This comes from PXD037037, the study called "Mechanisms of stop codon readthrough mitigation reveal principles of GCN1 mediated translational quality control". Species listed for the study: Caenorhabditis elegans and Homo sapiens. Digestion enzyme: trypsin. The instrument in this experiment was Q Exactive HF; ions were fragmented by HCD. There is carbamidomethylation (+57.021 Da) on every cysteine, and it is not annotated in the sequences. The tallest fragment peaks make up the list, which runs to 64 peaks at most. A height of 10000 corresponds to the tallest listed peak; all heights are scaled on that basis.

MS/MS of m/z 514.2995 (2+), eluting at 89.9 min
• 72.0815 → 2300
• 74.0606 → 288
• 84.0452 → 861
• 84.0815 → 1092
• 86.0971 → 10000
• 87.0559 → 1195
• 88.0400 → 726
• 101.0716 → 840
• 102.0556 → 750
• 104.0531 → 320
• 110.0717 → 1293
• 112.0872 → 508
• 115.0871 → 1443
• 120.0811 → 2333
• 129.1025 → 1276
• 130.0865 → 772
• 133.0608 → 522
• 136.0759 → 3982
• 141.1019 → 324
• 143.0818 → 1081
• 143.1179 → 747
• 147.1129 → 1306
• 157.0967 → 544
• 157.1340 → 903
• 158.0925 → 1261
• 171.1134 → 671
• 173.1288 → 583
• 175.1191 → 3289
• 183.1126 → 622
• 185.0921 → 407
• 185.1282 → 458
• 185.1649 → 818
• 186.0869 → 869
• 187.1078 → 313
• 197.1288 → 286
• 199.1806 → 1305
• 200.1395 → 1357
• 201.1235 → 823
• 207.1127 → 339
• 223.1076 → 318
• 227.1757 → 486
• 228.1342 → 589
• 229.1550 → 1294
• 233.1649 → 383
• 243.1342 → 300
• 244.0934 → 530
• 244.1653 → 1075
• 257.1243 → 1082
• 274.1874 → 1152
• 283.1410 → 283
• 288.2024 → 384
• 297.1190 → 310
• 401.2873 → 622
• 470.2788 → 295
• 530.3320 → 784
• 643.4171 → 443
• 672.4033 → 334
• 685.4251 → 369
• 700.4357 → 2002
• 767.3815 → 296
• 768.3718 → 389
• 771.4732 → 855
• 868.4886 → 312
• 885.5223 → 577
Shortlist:
  AANAGLELLR 0.99
Mods: none; Calculated monoisotopic mass: 1026.5822 Da; Intensity explained: 43%; Bonds covered: 8 of 9; Source protein: Protein bicaudal D homolog (bicd-1, V6CJ04); Species: Caenorhabditis elegans; Observed mass: 1026.584 Da; Residues the ladder does not order: none
Peak labels:
y1 +R 175.1191
y2 +L 288.2024
y3 +L 401.2873
y4 +E 530.3320
y5 +L 643.4171
y6 +G 700.4357
y7 +A 771.4732
y8 +N 885.5223
b2 +AA 143.0818
b3 +N 257.1243
y1-17 158.0925
y8-17 868.4886
a2 115.0871
E-18 immonium 84.0452
L/I immonium 86.0971
N immonium 87.0559
E immonium 102.0556
R-17 immonium 112.0872